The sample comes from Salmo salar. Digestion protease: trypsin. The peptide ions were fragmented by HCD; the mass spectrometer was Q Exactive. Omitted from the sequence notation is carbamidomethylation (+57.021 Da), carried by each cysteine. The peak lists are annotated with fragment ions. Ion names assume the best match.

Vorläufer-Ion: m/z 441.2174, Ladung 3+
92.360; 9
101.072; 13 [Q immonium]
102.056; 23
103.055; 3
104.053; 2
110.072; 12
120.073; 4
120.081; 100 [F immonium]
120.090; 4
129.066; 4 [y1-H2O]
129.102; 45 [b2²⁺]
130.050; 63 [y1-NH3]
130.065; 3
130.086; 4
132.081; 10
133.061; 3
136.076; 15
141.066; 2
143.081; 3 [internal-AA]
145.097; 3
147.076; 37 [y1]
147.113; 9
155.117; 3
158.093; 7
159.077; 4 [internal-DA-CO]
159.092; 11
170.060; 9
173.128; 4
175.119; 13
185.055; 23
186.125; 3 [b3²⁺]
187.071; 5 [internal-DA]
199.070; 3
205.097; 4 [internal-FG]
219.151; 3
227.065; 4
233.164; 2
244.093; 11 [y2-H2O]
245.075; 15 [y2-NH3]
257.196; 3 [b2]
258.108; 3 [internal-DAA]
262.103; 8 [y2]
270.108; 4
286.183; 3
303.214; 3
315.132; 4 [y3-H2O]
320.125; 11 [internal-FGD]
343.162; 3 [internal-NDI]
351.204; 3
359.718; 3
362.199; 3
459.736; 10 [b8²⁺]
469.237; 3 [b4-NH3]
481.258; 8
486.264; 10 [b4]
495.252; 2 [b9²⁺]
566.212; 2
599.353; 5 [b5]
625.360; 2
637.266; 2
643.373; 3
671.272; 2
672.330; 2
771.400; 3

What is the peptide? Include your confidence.
* KKNDIFGDAADQ 99%

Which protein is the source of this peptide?
Rab GDP dissociation inhibitor (LOC106609353, A0A1S3SGW5), residues 437 to 448; number of other genes with the same peptide: 1.